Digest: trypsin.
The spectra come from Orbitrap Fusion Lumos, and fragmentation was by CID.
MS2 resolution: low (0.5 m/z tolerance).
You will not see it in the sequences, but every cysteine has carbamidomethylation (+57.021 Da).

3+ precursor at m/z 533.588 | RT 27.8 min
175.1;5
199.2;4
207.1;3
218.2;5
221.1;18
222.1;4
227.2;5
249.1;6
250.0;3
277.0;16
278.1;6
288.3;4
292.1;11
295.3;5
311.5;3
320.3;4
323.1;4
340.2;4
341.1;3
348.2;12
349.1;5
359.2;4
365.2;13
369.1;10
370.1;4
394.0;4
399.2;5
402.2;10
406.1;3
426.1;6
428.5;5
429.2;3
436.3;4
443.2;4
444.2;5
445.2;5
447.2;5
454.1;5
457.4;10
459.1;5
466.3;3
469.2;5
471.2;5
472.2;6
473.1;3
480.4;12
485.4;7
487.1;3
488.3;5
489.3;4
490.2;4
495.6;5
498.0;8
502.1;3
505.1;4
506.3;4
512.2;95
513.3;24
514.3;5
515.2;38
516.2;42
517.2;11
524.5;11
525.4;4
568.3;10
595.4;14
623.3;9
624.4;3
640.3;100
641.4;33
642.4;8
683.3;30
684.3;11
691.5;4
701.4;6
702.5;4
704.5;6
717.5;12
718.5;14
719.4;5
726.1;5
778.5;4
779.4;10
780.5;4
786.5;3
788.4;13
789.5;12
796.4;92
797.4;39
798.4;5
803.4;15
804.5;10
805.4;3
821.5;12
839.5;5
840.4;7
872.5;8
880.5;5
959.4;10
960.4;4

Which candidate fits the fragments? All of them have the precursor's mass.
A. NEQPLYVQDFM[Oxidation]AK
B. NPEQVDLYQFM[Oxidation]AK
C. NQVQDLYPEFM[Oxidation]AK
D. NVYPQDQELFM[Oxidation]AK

Best fit: B

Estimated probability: 99%
Fragment assignments: 218.2 = y2 | 365.2 = y3 | 512.2 = y4 | 640.3 = y5 | 803.4 = y6 | 402.2 = y6 2+ | 516.2 = y8 2+ | 469.2 = b4 | 568.3 = b5 | 683.3 = b6 | 796.4 = b7 | 959.4 = b8 | 480.4 = b8 2+ | 348.2 = y3-NH3 | 623.3 = y5-NH3 | 779.4 = b7-NH3 | 513.3 = y4 isotope | 624.4 = y5-NH3 isotope | 641.4 = y5 isotope | 684.3 = b6 isotope | 780.5 = b7-NH3 isotope | 797.4 = b7 isotope | 804.5 = y6 isotope | 960.4 = b8 isotope